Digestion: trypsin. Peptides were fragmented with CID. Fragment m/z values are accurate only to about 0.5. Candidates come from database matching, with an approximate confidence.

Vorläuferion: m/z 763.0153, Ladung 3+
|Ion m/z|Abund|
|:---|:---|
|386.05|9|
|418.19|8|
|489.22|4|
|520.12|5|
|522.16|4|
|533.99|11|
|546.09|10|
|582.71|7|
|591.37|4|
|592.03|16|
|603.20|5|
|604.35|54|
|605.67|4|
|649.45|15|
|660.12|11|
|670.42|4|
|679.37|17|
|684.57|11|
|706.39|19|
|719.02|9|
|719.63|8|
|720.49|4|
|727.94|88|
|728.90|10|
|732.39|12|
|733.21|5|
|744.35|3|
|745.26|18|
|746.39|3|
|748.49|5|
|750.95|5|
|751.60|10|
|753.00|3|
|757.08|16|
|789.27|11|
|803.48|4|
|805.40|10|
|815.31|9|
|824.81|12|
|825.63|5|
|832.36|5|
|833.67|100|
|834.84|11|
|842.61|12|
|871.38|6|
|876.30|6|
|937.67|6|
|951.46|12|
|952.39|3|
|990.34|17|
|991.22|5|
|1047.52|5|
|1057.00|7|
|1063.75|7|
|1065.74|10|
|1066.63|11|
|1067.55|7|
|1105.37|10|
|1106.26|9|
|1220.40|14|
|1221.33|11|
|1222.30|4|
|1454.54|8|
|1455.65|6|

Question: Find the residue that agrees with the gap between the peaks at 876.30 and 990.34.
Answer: Gap: 114.04 | Match: asparagine (N) | Residue mass: 114.04

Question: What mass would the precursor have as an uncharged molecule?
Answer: Result 2286.024 Da; calc: (m/z − 1.00728) × 3.

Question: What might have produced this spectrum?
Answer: [iTRAQ8plex]-LADQTPHDDNSENC[Carbamidomethyl]PNR 0.99

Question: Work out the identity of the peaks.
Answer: 386.05 y3 | 418.19 b1 | 489.22 b2 | 546.09 y4 | 582.71 b8-H2O 2+ | 592.03 b8 2+ | 604.35 b3 | 649.45 b9 2+ | 660.12 y5 | 679.37 y11 2+ | 706.39 b10 2+ | 727.94 y12 2+ | 732.39 b4 | 733.21 b4 13C | 757.08 prec-H2O 3+ | 789.27 y6 | 805.40 a5 or b12-H2O 2+ | 815.31 b5-H2O | 842.61 y14 2+ | 871.38 b13 2+ | 876.30 y7 | 951.46 b14 2+ | 990.34 y8 | 991.22 y8 13C | 1057.00 b16 2+ | 1067.55 b7 | 1105.37 y9 | 1106.26 y9 13C | 1220.40 y10 | 1221.33 y10 13C | 1454.54 y12 | 1455.65 y12 13C

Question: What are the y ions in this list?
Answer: y3, y4, y5, y6, y7, y8, y9, y10, y11, y12 and y14.

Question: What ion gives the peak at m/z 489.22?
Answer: Peak at m/z 489.22, assigned b2: the first 2 residues (LA), charge 1+.

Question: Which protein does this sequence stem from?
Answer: Bud neck protein 5 (BNI5, P53890), residues 253 to 269.

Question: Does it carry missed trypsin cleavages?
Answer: No site was missed.